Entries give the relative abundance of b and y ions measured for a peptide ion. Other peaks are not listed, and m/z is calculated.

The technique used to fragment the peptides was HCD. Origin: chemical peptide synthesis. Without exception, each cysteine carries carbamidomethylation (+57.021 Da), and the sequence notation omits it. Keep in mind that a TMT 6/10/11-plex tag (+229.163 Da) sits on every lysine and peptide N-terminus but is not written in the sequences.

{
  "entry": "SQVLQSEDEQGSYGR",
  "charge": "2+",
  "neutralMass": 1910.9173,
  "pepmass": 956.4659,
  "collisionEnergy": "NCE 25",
  "peaks": [[175.119,80,"y1"],[232.140,60,"y2"],[317.202,190,"b1"],[395.204,60,"y3"],[445.261,260,"b2"],[482.236,30,"y4"],[539.257,110,"y5"],[544.329,450,"b3"],[657.413,410,"b4"],[667.316,290,"y6"],[785.472,390,"b5"],[796.358,1000,"y7"],[872.504,90,"b6"],[911.385,220,"y8"],[1001.547,160,"b7"],[1040.428,80,"y9"],[1116.573,800,"b8"],[1127.460,330,"y10"],[1245.616,230,"b9"],[1255.519,270,"y11"],[1368.603,360,"y12"],[1430.696,50,"b11"],[1467.671,140,"y13"],[1517.728,60,"b12"]]
}

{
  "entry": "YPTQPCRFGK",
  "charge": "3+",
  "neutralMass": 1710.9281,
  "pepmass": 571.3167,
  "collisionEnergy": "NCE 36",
  "peaks": [[368.737,30,"y4²⁺"],[376.276,80,"y1"],[393.234,520,"b1"],[433.297,220,"y2"],[490.286,20,"b2"],[497.279,90,"y6²⁺"],[561.308,30,"y7²⁺"],[566.792,90,"b7²⁺"],[580.366,280,"y3"],[591.334,140,"b3"],[611.832,50,"y8²⁺"],[640.326,10,"b8²⁺"],[660.358,1000,"y9²⁺"],[668.837,10,"b9²⁺"],[719.393,280,"b4"],[993.550,80,"y6"],[1121.609,10,"y7"],[1222.656,10,"y8"],[1319.709,30,"y9"]]
}

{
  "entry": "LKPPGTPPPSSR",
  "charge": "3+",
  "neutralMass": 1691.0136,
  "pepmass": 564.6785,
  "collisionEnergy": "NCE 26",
  "peaks": [[175.119,180,"y1"],[272.148,30,"y5²⁺"],[320.674,200,"y6²⁺"],[343.254,80,"b1"],[350.760,730,"b2²⁺"],[399.286,130,"b3²⁺"],[446.236,40,"y4"],[448.235,30,"y9²⁺"],[476.323,130,"b5²⁺"],[496.762,260,"y10²⁺"],[526.847,1000,"b6²⁺"],[543.289,150,"y5"],[640.341,560,"y6"],[675.391,220,"y11²⁺"],[700.512,180,"b2"],[715.942,50,"b10²⁺"],[741.389,60,"y7"],[895.463,100,"y9"],[992.516,310,"y10"],[1052.687,120,"b6"]]
}

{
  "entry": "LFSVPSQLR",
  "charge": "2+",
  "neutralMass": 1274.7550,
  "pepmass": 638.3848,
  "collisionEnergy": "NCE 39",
  "peaks": [[175.119,650,"y1"],[288.203,90,"y2"],[343.254,650,"b1"],[416.262,30,"y3"],[490.323,280,"b2"],[503.294,40,"y4"],[577.355,710,"b3"],[600.346,500,"y5"],[676.423,1000,"b4"],[699.415,160,"y6"],[786.447,340,"y7"],[860.508,190,"b6"],[933.515,740,"y8"],[988.567,160,"b7"],[1101.651,90,"b8"]]
}

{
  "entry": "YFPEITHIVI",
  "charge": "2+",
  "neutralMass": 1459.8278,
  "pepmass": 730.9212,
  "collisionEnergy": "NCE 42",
  "peaks": [[132.102,20,"y1"],[231.170,130,"y2"],[393.234,410,"b1"],[540.302,890,"b2"],[559.298,80,"b7²⁺"],[637.355,20,"b3"],[766.397,1000,"b4"],[879.481,490,"b5"],[980.529,570,"b6"],[1117.588,30,"b7"]]
}

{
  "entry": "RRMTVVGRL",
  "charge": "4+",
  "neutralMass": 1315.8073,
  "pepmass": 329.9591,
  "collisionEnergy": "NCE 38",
  "peaks": [[132.102,53,"y1"],[181.462,227,"b2³⁺"],[193.639,53,"b1²⁺"],[225.142,40,"b3³⁺"],[258.825,133,"b4³⁺"],[271.690,93,"b2²⁺"],[272.184,27,"y5²⁺"],[288.203,53,"y2"],[337.210,67,"b3²⁺"],[343.878,40,"b7³⁺"],[345.224,1000,"y3"],[386.271,80,"b1"],[387.734,173,"b4²⁺"],[388.228,80,"y7²⁺"],[437.268,67,"b5²⁺"],[444.293,653,"y4"],[486.802,27,"b6²⁺"],[515.313,80,"b7²⁺"],[543.361,107,"y5"],[644.409,53,"y6"]]
}

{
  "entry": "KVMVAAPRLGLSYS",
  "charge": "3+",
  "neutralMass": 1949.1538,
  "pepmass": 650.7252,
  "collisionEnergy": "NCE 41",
  "peaks": [[106.050,80,"y1"],[269.113,170,"y2"],[294.218,750,"b1²⁺"],[343.752,750,"b2²⁺"],[409.272,1000,"b3²⁺"],[458.806,500,"b4²⁺"],[494.325,890,"b5²⁺"],[529.843,940,"b6²⁺"],[578.370,40,"b7²⁺"],[587.428,210,"b1"],[639.335,30,"y6"],[656.420,30,"b8²⁺"],[686.497,80,"b2"],[741.473,50,"b10²⁺"],[798.015,20,"b11²⁺"],[817.537,120,"b3"],[841.531,20,"b12²⁺"],[892.489,200,"y8"],[916.605,80,"b4"],[963.526,130,"y9"],[987.643,140,"b5"],[1034.563,270,"y10"],[1058.680,130,"b6"],[1133.631,150,"y11"],[1264.672,150,"y12"],[1363.740,140,"y13"]]
}

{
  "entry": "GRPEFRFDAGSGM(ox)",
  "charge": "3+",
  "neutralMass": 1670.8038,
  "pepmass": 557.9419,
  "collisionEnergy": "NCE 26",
  "peaks": [[166.053,341,"y1"],[222.150,170,"b2²⁺"],[223.075,223,"y2"],[310.107,96,"y3"],[335.198,245,"b4²⁺"],[438.165,404,"y5"],[486.782,64,"b6²⁺"],[617.830,1000,"b8²⁺"],[681.859,53,"b10²⁺"],[725.375,74,"b11²⁺"],[753.886,255,"b12²⁺"]]
}

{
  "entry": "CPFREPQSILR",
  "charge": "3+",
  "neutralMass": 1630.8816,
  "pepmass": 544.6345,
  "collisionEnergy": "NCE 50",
  "peaks": [[175.119,750,"y1"],[288.203,70,"y2"],[357.219,10,"y6²⁺"],[390.201,1000,"b1"],[395.715,100,"b4²⁺"],[401.287,50,"y3"],[460.237,60,"b5²⁺"],[487.254,40,"b2"],[488.319,120,"y4"],[508.763,40,"b6²⁺"],[572.792,30,"b7²⁺"],[616.378,70,"y5"],[634.322,100,"b3"],[713.430,250,"y6"],[842.473,40,"y7"]]
}

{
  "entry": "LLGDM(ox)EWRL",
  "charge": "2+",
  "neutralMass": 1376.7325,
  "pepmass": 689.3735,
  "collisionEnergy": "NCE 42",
  "peaks": [[132.102,30,"y1"],[288.203,90,"y2"],[343.254,850,"b1"],[456.338,340,"b2"],[474.282,740,"y3"],[513.360,140,"b3"],[603.325,120,"y4"],[628.387,1000,"b4"],[750.360,30,"y5"],[775.422,40,"b5"],[904.465,60,"b6"],[922.409,20,"y7"],[1035.493,10,"y8"]]
}

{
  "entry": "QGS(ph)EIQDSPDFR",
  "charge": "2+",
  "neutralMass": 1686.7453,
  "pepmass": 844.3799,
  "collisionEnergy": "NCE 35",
  "peaks": [[175.119,110,"y1"],[322.187,1000,"y2"],[358.229,140,"b1"],[415.250,70,"b2"],[437.214,20,"y3"],[534.267,40,"y4"],[621.299,390,"y5"],[736.326,20,"y6"],[824.375,20,"b5"],[864.385,30,"y7"],[977.469,30,"y8"],[1067.461,30,"b7"],[1106.511,20,"y9"],[1366.573,10,"b10"]]
}

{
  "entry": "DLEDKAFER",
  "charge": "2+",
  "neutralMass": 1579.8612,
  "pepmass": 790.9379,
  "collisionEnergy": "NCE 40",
  "peaks": [[175.119,1000,"y1"],[304.162,120,"y2"],[345.197,880,"b1"],[440.266,560,"y5²⁺"],[451.230,100,"y3"],[458.281,220,"b2"],[497.780,130,"y6²⁺"],[522.267,200,"y4"],[530.308,120,"b5²⁺"],[562.301,30,"y7²⁺"],[565.827,160,"b6²⁺"],[587.324,330,"b3"],[618.843,520,"y8²⁺"],[639.361,140,"b7²⁺"],[702.351,930,"b4"],[703.882,190,"b8²⁺"],[879.525,1000,"y5"],[994.552,210,"y6"],[1059.609,100,"b5"],[1123.594,160,"y7"],[1130.646,100,"b6"],[1236.679,490,"y8"],[1277.714,50,"b7"]]
}

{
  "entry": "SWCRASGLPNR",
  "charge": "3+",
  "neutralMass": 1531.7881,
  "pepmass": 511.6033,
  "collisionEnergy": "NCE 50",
  "peaks": [[175.119,1000,"y1"],[193.611,20,"y3²⁺"],[250.153,30,"y4²⁺"],[289.162,90,"y2"],[317.202,670,"b1"],[386.215,440,"y3"],[410.210,100,"b4²⁺"],[435.749,10,"y8²⁺"],[445.729,20,"b5²⁺"],[489.245,90,"b6²⁺"],[499.299,60,"y4"],[503.282,320,"b2"],[515.764,10,"y9²⁺"],[517.756,220,"b7²⁺"],[556.320,170,"y5"],[608.804,10,"y10²⁺"],[643.352,230,"y6"],[663.312,160,"b3"],[714.389,220,"y7"],[819.413,20,"b4"],[890.450,70,"b5"],[977.482,10,"b6"],[1034.504,40,"b7"]]
}

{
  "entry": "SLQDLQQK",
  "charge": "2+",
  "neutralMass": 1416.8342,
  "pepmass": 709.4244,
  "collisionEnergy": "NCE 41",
  "peaks": [[317.202,470,"b1"],[376.276,360,"y1"],[430.286,270,"b2"],[504.334,310,"y2"],[558.345,210,"b3"],[632.393,210,"y3"],[673.372,1000,"b4"],[745.477,300,"y4"],[786.456,210,"b5"],[860.504,150,"y5"],[914.514,220,"b6"],[988.562,80,"y6"],[1042.573,70,"b7"],[1101.646,60,"y7"]]
}